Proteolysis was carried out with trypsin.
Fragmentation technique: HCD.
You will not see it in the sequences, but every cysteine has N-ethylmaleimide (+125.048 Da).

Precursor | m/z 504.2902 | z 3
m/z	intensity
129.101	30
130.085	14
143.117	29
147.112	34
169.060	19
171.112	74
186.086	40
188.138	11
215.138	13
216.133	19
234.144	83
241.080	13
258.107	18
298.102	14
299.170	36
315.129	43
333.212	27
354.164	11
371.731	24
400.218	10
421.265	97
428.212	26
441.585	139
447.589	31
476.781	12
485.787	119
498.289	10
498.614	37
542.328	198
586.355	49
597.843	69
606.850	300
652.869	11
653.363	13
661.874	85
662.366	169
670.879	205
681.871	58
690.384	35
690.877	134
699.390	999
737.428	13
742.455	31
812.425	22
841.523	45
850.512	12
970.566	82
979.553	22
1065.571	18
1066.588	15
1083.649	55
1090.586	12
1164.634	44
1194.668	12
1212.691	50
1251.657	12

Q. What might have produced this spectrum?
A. LGQEIEVRPGVVSK
ID confidence: 99%
Also possible: none found

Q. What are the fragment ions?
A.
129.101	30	y1-H2O
130.085	14	y1-NH3
143.117	29	a2
147.112	34	y1
169.060	19	none
171.112	74	b2
186.086	40	internal-GQ
188.138	11	none
215.138	13	none
216.133	19	y2-H2O
234.144	83	y2
241.080	13	none
258.107	18	internal-QE
298.102	14	none
299.170	36	b3
315.129	43	internal-GQE
333.212	27	y3
354.164	11	none
371.731	24	y7²⁺
400.218	10	a4
421.265	97	y8²⁺
428.212	26	b4
441.585	139	none
447.589	31	y12³⁺
476.781	12	y9-H2O²⁺
485.787	119	y9²⁺
498.289	10	p-H2O³⁺
498.614	37	p-NH3³⁺
542.328	198	y10²⁺
586.355	49	y6
597.843	69	y11-H2O²⁺
606.850	300	y11²⁺
652.869	11	none
653.363	13	none
661.874	85	y12-H2O²⁺
662.366	169	y12-NH3²⁺
670.879	205	y12²⁺
681.871	58	none
690.384	35	y13-H2O²⁺
690.877	134	y13-NH3²⁺
699.390	999	y13²⁺
737.428	13	none
742.455	31	y7
812.425	22	none
841.523	45	y8
850.512	12	none
970.566	82	y9
979.553	22	none
1065.571	18	none
1066.588	15	none
1083.649	55	y10
1090.586	12	none
1164.634	44	none
1194.668	12	none
1212.691	50	y11
1251.657	12	none